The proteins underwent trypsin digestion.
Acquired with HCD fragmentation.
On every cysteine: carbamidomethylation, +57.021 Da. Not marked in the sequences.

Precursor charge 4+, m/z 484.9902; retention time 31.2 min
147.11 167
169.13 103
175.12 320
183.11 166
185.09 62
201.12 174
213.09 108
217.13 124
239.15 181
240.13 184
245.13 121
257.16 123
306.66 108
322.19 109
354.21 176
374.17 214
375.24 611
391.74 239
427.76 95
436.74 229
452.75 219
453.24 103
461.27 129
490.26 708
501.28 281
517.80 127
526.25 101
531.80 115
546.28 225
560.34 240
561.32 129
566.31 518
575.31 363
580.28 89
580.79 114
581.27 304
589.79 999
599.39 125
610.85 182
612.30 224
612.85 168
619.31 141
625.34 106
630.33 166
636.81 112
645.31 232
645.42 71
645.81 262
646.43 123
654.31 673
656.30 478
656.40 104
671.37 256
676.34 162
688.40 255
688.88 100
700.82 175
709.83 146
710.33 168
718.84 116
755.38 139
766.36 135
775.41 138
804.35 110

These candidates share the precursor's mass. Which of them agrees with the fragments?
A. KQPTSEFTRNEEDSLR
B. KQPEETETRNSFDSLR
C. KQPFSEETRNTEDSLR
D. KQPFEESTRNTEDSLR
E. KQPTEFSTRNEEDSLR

The answer is D.

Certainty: very strong
Matched peaks: y1 175.12; y3 375.24; y4 490.26; y5 619.31; y9++ 546.28; y10++ 589.79; y11++ 654.31; y12++ 718.84; b2 257.16; b3 354.21; b4 501.28; b5 630.33; y10-H2O++ 580.79; y10-NH3++ 581.27; y11-H2O++ 645.31; y11-NH3++ 645.81; y12-H2O++ 709.83; y12-NH3++ 710.33; b2-H2O 239.15; b2-NH3 240.13; b5-H2O++ 306.66; int. SL-H2O 183.11; int. SL 201.12; int. PF-CO 217.13; int. PF 245.13; int. PFE 374.17